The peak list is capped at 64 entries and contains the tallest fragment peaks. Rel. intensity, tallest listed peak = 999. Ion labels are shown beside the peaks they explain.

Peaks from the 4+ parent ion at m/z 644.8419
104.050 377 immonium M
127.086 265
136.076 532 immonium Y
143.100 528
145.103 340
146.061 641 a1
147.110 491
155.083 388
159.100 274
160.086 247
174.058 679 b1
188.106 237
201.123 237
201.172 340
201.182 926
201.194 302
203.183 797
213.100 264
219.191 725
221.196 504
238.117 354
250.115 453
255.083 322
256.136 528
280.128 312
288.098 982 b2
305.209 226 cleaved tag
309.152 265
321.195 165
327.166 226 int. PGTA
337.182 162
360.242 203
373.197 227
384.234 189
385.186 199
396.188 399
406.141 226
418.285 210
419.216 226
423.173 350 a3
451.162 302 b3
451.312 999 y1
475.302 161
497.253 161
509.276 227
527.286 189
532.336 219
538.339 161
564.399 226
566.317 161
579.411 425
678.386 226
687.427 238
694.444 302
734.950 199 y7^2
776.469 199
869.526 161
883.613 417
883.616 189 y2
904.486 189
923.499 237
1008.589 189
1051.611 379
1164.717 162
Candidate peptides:
#1 (ac)-MNYMPGTASLIEDIDK(itraq8)K(itraq8)	0.90
Molecular formula: C99[13C]14H186N26[15N]2O35S2
Mass error: -4.0 ppm
Matched intensity: 26%
Cleavages seen: 6 of 16
Protein's organism: Mus musculus
Observed mass: 2575.338 Da
Order not fixed by the main ion series: M4-L10, I11-D15

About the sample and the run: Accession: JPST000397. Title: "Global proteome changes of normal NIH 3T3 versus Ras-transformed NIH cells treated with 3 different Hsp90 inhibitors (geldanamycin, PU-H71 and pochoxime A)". Organism of origin: Mus musculus. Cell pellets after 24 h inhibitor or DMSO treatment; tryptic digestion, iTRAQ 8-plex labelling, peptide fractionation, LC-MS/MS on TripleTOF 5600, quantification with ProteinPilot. Sample conditions: material: cultured fibroblast cells; time: 24 h treatment; medium: DMEM with 10% fetal bovine serum; mixed in run: normal NIH-3T3 and Ras-transformed NIH-3T3 cells treated with vehicle (DMSO), geldanamycin, PU-H71 or pochoxime A. Cleavage enzyme: trypsin. MS instrument: TripleTOF 5600.